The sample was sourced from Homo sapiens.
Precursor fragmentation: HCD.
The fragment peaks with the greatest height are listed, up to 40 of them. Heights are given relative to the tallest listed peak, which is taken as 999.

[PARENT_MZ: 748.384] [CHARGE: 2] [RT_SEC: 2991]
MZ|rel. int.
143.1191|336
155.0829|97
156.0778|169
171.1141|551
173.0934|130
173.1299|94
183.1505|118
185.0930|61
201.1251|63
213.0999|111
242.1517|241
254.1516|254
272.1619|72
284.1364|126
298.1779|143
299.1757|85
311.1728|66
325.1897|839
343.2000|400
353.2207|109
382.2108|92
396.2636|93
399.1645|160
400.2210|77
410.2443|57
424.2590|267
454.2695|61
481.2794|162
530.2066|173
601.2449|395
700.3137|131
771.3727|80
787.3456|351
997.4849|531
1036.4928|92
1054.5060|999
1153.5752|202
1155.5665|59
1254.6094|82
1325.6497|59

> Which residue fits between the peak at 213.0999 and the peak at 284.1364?
The residue mass of alanine (A) is 71.0371, which matches the gap of 71.0365.

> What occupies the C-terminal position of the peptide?
Histidine, symbol H.

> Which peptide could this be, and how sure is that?
1. AVATVGPISVAMDAGH (near certain)

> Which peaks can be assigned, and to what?
143.1191 a2, 155.0829 internal GP, 156.0778 y1, 171.1141 b2, 173.0934 internal AT, 173.1299 internal TV-CO, 201.1251 internal TV, 213.0999 y2, 242.1517 b3, 254.1516 internal VGP, 272.1619 internal VAT, 284.1364 y3, 298.1779 internal PIS, 325.1897 b4-H2O, 343.2000 b4, 399.1645 y4, 424.2590 b5-H2O, 481.2794 b6-H2O, 530.2066 y5, 601.2449 y6, 700.3137 y7, 787.3456 y8, 997.4849 y10, 1036.4928 y11-H2O, 1054.5060 y11, 1153.5752 y12, 1325.6497 y14

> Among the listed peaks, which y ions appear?
y1, y2, y3, y4, y5, y6, y7, y8, y10, y11, y12 and y14.

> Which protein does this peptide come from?
Cathepsin L2 (CTSV, O60911), residues 239 to 254.

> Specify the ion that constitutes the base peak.
The peak at m/z 1054.5060 belongs to y11, i.e. the last 11 residues (GPISVAMDAGH), charge 1+.